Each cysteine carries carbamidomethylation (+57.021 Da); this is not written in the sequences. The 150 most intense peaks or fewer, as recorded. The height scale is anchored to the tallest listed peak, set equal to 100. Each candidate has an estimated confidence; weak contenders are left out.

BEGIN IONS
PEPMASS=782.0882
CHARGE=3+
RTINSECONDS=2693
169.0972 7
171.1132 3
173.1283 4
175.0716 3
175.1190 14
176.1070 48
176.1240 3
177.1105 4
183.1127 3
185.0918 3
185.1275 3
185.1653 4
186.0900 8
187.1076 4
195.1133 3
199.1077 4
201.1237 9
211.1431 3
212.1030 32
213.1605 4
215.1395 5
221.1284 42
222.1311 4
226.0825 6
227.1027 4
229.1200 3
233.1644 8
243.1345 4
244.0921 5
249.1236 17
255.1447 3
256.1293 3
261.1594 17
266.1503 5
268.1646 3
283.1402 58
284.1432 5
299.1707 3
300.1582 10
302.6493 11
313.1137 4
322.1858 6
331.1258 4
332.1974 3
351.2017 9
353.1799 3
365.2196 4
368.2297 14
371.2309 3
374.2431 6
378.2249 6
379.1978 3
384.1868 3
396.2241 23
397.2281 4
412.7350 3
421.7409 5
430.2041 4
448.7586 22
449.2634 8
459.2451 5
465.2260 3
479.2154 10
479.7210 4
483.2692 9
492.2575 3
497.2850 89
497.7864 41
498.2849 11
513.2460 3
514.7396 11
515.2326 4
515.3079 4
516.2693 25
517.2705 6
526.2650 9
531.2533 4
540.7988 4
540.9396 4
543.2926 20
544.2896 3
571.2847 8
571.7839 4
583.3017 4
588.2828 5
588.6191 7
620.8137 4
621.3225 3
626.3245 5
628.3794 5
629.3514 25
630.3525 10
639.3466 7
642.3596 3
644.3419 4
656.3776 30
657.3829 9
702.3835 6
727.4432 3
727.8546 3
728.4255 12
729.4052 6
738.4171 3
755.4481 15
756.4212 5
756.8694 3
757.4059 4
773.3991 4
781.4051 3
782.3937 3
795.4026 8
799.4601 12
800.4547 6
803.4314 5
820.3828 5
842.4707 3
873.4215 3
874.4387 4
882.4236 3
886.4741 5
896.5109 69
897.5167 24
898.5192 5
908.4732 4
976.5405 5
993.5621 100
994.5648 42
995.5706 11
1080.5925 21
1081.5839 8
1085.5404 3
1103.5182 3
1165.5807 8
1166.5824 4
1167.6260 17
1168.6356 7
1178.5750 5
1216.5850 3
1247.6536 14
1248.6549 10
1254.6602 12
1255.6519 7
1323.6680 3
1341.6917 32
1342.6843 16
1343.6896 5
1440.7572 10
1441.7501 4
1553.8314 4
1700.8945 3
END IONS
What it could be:
  FTPNAIFLVSSSSPPAVLGHFR - secure
Mods: none
Chemical formula: C110H166N28O29
Monoisotopic mass: 2343.2376 Da
Intensity explained: 69%
Backbone bonds with an ion: 18 of 21
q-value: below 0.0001
From protein: DCC interacting protein 13 beta (EmuJ_000769900, A0A068Y5Q7)
Residues: 570-591
Taxon: Echinococcus multilocularis
Order taken from the database: F1-T2, P3-A5
Assignments: 169.0972 internal-PA, 171.1132 internal-AV, 175.0716 internal-SS, 175.1190 y1, 176.1240 y1 13C, 185.0918 internal-SP, 185.1275 internal-AI, 185.1653 internal-LV-CO, 187.1076 internal-VS, 195.1133 internal-PP, 199.1077 internal-TP, 212.1030 internal-PN, 213.1605 internal-LV, 221.1284 a2, 222.1311 a2 13C, 233.1644 internal-IF-CO, 249.1236 b2, 261.1594 internal-IF, 266.1503 internal-PPA, 268.1646 internal-PAV, 283.1402 internal-PNA, 284.1432 internal-PNA 13C, 299.1707 internal-NAI, 322.1858 y2, 332.1974 internal-AIF, 353.1799 internal-SPPA, 365.2196 internal-PPAV, 374.2431 internal-IFL, 384.1868 internal-TPNA, 396.2241 internal-PNAI, 397.2281 internal-PNAI 13C, 448.7586 y8 2+, 449.2634 y8 2+ 13C, 459.2451 y3, 497.2850 y9 2+, 497.7864 y9 2+ 13C, 498.2849 y9 2+ 13C2, 513.2460 b5-H2O, 516.2693 y4, 517.2705 y4 13C, 531.2533 b5, 540.7988 y10 2+, 543.2926 internal-PNAIF, 626.3245 b6-H2O, 629.3514 y5, 630.3525 y5 13C, 644.3419 b6, 656.3776 internal-PNAIFL, 657.3829 internal-PNAIFL 13C, 728.4255 y6, 773.3991 b7-H2O, 799.4601 y7, 886.4741 b8-H2O, 896.5109 y8, 897.5167 y8 13C, 898.5192 y8 13C2, 976.5405 y9-NH3, 993.5621 y9, 994.5648 y9 13C, 995.5706 y9 13C2, 1080.5925 y10, 1167.6260 y11, 1168.6356 y11 13C, 1254.6602 y12, 1341.6917 y13, 1342.6843 y13 13C, 1343.6896 y13 13C2, 1440.7572 y14, 1441.7501 y14 13C, 1553.8314 y15

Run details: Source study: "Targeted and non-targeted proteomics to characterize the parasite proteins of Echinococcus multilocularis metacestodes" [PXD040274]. In terms of species, the sample is from Echinococcus multilocularis. The sample: material: metacestode vesicle tissue; method: nanoLC C18, Q Exactive, data-dependent label-free. The protease used was trypsin. The technique used to fragment the peptides was HCD.